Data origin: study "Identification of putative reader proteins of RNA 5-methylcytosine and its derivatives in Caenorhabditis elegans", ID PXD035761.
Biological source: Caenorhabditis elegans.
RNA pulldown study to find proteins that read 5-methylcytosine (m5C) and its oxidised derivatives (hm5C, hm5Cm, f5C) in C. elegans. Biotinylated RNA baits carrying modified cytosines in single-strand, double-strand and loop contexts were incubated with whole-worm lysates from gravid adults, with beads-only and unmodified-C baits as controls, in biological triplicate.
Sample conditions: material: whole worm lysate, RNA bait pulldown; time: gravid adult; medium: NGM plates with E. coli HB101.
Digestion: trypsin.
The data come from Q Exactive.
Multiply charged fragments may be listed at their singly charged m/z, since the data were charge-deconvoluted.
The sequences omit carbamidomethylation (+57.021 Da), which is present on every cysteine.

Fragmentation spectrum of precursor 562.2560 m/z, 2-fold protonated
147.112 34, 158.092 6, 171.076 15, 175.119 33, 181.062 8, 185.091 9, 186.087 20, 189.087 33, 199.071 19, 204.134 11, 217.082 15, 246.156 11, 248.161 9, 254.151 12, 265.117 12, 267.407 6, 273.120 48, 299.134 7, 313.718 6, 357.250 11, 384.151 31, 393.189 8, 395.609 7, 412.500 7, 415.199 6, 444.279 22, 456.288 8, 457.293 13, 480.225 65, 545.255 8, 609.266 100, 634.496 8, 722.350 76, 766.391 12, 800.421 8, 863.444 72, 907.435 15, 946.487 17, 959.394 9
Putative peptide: ESGQLESSMR
Match probability: 99%
Modifications: none | Calculated mass: 1122.4975 Da | Error: -0.1 ppm | Share of listed intensity explained: 57% | Backbone bonds with an ion: 6 of 9 | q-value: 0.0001 | Organism: Caenorhabditis elegans | Precursor neutral mass: 1122.497 Da | Order taken from the database: E1-S2, G3-Q4, S8-M9
Fragment matches:
158.092,y1-NH3
175.119,y1
186.087,int. GQ
189.087,a2
199.071,b2-H2O
217.082,b2
273.120,int. SGQ
384.151,b4-H2O
393.189,y3
480.225,y4
609.266,y5
722.350,y6
907.435,y8